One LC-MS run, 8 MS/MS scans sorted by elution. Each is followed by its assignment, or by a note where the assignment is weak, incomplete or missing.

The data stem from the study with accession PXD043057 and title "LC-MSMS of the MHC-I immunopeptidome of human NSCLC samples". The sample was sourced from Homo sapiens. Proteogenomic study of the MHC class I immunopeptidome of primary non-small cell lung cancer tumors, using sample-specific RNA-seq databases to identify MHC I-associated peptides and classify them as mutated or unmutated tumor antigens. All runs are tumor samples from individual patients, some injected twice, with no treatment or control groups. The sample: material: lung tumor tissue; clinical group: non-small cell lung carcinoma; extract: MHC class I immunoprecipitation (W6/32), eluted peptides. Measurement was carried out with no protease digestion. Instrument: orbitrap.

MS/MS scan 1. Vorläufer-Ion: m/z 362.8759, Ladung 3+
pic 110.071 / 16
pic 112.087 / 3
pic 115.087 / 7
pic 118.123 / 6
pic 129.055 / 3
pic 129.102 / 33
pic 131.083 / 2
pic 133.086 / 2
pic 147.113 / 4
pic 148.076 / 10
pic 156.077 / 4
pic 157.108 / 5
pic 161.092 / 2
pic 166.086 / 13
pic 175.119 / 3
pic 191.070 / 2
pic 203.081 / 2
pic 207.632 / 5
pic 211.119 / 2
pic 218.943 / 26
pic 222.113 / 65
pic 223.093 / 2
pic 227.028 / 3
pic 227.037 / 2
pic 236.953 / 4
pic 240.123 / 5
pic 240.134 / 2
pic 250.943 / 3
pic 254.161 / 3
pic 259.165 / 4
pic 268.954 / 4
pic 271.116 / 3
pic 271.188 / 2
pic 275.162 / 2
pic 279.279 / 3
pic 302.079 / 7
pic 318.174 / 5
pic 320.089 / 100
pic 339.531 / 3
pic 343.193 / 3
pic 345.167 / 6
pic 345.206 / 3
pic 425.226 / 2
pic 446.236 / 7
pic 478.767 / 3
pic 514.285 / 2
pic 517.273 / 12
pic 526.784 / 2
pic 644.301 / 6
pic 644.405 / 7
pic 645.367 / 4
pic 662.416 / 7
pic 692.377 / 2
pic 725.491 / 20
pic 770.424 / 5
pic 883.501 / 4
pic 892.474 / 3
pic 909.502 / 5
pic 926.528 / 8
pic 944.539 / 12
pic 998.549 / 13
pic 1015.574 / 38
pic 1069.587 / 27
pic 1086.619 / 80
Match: RREKAERAA (0.90)
Theoretical neutral mass: 1085.6054 Da
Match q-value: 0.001
Organism: Homo sapiens
What each peak is:
R-NH3 immonium 112.087
b2²⁺ 157.108
y2 161.092
b3-NH3 425.226
y4 446.236
y5 517.273
y6 645.367
b6 770.424
b7-NH3 909.502
b7 926.528
parent 1086.619

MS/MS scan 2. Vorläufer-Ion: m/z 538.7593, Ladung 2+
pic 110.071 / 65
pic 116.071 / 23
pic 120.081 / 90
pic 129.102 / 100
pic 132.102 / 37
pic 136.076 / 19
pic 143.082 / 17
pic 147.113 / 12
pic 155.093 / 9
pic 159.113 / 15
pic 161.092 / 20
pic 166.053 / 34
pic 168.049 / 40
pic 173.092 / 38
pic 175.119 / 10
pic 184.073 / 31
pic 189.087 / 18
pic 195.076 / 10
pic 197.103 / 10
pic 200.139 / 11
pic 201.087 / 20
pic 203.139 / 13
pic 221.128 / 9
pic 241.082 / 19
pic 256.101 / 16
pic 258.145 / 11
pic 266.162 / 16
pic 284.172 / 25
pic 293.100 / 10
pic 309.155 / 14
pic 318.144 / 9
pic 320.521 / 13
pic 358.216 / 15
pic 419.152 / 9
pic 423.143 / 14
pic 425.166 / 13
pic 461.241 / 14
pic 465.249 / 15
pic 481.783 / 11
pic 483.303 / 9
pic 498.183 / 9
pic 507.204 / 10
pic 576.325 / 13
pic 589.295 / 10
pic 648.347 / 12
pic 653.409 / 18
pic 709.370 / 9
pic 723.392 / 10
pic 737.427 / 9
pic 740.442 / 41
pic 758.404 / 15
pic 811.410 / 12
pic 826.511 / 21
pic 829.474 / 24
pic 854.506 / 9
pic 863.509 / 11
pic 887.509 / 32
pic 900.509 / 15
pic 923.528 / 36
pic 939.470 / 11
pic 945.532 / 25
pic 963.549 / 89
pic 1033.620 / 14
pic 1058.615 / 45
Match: AEEEEQTKL (0.80)
What each peak is:
y1 132.102
a2 173.092
b2 201.087
Apparently also in the isolation window: STFSGLAKHK, 2+, precursor 538.30. Ions: y1 147.113, b2 189.087, y2 284.172, y4 483.303, y6 653.409, y7 740.442, y8 887.509

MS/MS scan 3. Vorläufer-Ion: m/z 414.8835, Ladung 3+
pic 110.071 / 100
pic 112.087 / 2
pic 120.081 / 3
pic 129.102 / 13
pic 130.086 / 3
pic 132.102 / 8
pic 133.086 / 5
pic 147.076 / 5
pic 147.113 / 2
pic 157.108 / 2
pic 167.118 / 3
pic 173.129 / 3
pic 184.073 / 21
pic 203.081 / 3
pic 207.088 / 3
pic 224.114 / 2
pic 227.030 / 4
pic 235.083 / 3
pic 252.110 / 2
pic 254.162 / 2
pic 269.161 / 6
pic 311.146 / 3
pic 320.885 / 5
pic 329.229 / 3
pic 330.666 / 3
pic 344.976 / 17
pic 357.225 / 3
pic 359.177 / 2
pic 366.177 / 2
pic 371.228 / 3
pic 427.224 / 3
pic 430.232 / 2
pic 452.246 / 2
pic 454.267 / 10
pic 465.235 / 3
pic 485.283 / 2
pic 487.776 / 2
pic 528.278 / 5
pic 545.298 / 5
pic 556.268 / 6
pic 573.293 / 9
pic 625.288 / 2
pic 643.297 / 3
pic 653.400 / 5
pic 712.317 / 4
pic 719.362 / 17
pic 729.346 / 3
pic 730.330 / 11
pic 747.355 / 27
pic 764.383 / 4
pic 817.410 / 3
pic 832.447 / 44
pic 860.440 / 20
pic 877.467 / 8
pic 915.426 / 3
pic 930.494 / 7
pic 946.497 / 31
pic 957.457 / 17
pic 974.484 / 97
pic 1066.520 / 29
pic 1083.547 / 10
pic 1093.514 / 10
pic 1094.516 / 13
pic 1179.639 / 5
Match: RRMESSINHI (0.99)
Theoretical neutral mass: 1241.6299 Da
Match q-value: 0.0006
What each peak is:
H immonium 110.071
R-NH3 immonium 112.087
y1 132.102
b2²⁺ 157.108
int(NH-CO) 224.114
int(NH) 252.110
y2 269.161
b5²⁺ 330.666
y3-NH3 366.177
b3-NH3 427.224
a4 545.298
b4 573.293
b5-NH3 643.297
a6 719.362
b6-H2O 729.346
b6-NH3 730.330
b6 747.355
a7 832.447
b7 860.440
b8-NH3 957.457
b8 974.484
b9-NH3 1094.516

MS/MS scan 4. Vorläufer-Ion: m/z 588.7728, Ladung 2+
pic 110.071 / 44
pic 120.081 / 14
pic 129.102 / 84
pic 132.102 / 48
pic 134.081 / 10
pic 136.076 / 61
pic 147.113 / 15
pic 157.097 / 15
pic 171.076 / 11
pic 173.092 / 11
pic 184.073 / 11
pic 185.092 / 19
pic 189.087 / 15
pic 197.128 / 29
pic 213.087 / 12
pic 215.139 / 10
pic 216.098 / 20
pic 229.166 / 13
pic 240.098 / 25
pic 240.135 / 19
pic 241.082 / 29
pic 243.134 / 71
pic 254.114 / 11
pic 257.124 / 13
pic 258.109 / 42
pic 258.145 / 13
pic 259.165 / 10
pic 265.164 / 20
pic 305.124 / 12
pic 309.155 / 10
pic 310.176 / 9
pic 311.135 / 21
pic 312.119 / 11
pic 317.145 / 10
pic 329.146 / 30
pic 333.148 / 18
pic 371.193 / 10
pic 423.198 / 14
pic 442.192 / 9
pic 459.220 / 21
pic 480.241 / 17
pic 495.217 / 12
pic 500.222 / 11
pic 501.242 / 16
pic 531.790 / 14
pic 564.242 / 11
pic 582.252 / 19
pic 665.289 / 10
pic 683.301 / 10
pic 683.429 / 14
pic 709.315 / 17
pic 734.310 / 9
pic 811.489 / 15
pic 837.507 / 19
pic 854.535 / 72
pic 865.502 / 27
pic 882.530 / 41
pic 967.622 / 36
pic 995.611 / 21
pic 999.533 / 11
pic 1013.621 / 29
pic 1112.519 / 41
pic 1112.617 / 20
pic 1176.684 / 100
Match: QEAPSSTSQEL (0.90)
Theoretical neutral mass: 1175.5306 Da
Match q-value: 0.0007
Organism: Homo sapiens
What each peak is:
y1 132.102
b2-H2O 240.098
b2-NH3 241.082
y2-H2O 243.134
b2 258.109
b3-H2O 311.135
b3-NH3 312.119
int(TSQ) 317.145
b3 329.146
y3-H2O 371.193
b5-H2O 495.217
b6-H2O 582.252
b7-H2O 683.301
y7-NH3 734.310
Apparently also in the isolation window: RRKIEQAIY, 2+, precursor 588.85. Ions: b5 683.429, b6 811.489, b7 882.530, b8 995.611

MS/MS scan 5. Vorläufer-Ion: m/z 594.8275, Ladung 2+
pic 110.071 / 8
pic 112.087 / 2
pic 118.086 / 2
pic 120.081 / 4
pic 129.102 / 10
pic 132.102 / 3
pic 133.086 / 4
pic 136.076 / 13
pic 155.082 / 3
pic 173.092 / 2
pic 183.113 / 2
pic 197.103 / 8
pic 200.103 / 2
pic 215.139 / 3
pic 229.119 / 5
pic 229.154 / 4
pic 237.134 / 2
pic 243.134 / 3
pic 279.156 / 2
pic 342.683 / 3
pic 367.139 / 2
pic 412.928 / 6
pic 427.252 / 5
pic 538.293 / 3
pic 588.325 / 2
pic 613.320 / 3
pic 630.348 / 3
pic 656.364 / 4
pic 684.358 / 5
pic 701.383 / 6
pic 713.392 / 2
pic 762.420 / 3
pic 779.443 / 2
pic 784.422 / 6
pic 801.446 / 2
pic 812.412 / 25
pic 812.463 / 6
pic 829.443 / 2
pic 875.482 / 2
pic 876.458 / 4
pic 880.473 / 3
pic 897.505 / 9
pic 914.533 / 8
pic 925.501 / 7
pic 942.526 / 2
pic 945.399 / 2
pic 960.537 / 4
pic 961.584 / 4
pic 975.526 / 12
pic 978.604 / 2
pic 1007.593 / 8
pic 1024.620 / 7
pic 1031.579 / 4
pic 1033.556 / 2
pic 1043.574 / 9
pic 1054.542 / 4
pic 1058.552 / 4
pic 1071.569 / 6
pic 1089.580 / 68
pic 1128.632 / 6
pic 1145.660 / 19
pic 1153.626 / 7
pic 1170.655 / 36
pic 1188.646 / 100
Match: GRYPRAQLEV (0.99)
Theoretical neutral mass: 1187.6411 Da
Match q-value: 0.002
Organism: Homo sapiens
What each peak is:
R-NH3 immonium 112.087
y1 118.086
Y immonium 136.076
b2-NH3 197.103
y2-H2O 229.119
b6-NH3²⁺ 342.683
b5-NH3 613.320
b5 630.348
b6-NH3 684.358
b6 701.383
a7 801.446
b7-NH3 812.412
y7 812.463
b7 829.443
a8 914.533
b8-NH3 925.501
b8 942.526
y8 975.526
a9 1043.574
b9-NH3 1054.542
b9 1071.569
parent 1188.646

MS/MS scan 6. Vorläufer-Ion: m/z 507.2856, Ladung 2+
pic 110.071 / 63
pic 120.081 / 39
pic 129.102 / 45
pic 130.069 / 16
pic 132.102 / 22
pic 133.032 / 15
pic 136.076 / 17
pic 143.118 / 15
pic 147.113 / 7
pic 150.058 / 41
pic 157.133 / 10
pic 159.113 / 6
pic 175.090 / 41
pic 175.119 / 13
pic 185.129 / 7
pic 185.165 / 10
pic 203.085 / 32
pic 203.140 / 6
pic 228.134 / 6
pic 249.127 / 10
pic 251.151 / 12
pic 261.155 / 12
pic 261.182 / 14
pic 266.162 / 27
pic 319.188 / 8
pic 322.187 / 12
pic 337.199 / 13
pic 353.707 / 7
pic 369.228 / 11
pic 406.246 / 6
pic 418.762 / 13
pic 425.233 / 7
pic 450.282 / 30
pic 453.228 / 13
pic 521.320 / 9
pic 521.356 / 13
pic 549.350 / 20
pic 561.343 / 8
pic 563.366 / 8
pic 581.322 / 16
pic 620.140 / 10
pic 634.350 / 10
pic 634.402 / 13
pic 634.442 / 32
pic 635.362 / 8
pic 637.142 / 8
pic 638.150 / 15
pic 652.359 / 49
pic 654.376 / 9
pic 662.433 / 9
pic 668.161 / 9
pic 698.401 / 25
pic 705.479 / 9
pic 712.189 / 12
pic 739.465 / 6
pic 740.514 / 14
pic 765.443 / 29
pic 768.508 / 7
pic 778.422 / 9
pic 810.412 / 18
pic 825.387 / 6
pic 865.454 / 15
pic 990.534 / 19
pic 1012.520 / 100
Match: MAIHKALVM (0.99)
Theoretical neutral mass: 1012.5562 Da
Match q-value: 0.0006
Organism: Homo sapiens
What each peak is:
H immonium 110.071
y1 150.058
a2 175.090
b2 203.085
y2 249.127
int(AIH) 322.187
int(HKA) 337.199
y7²⁺ 406.246
a4 425.233
int(AIHK) 450.282
b4 453.228
y5 561.343
b5 581.322
b6-H2O 634.350
b6 652.359
y6 698.401
b7 765.443

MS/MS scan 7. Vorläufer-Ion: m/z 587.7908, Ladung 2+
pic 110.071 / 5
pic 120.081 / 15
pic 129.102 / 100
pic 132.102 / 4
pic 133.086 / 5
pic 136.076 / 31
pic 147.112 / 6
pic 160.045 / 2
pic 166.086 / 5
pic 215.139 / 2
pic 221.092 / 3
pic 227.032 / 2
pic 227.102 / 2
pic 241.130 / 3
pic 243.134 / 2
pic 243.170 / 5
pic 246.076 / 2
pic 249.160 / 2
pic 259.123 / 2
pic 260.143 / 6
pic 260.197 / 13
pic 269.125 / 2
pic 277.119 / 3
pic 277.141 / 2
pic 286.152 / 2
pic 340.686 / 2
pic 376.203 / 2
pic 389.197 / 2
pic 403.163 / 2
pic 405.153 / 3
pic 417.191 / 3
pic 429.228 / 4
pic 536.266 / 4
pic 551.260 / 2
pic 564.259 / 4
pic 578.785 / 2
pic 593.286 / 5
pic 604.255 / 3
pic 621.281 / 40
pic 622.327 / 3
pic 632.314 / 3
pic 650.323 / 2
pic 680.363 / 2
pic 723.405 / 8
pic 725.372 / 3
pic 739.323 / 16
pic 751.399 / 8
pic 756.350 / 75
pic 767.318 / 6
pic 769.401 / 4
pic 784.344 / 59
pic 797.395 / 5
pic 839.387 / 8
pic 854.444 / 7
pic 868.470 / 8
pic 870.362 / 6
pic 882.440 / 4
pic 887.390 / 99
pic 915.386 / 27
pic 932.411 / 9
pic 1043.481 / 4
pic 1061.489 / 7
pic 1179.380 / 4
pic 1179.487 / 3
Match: REMFGYMKL (0.99)
Theoretical neutral mass: 1173.5675 Da
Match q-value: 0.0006
What each peak is:
F immonium 120.081
y1 132.102
Y immonium 136.076
y2-NH3 243.170
y2 260.197
b2-NH3 269.125
b2 286.152
a3 389.197
b3 417.191
a4 536.266
b4 564.259
parent-H2O²⁺ 578.785
a5 593.286
b5-NH3 604.255
b5 621.281
a6 756.350
b6-NH3 767.318
b6 784.344
a7 887.390
b7 915.386
b8 1043.481

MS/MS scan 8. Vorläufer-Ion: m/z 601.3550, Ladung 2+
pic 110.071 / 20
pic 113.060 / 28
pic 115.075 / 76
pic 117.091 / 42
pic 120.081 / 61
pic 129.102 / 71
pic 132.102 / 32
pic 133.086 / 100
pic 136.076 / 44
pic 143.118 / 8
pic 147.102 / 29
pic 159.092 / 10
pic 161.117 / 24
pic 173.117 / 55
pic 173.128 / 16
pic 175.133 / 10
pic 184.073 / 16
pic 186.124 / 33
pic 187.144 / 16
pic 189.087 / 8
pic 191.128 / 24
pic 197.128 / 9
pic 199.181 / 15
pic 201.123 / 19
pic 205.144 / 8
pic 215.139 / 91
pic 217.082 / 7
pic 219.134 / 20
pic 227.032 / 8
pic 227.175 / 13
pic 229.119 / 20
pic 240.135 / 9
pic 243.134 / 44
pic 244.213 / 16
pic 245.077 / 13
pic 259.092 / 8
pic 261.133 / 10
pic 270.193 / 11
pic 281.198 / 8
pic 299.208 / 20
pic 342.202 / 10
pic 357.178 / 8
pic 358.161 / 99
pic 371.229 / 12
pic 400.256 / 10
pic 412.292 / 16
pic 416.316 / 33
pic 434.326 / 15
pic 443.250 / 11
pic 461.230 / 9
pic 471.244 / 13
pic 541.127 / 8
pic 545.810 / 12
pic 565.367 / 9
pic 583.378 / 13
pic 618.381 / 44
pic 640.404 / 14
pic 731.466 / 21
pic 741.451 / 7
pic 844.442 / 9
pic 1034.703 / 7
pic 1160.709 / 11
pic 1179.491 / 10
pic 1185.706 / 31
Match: LEDLIGKLTSL (0.99)
Theoretical neutral mass: 1200.6966 Da
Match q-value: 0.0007
Organism: Homo sapiens
What each peak is:
y1 132.102
y2-H2O 201.123
a2 215.139
y2 219.134
b2 243.134
int(IGK) 299.208
int(DLI) 342.202
b3 358.161
int(GKLT) 400.256
int(LIGK) 412.292
a4 443.250
b4 471.244
y6 618.381
y7 731.466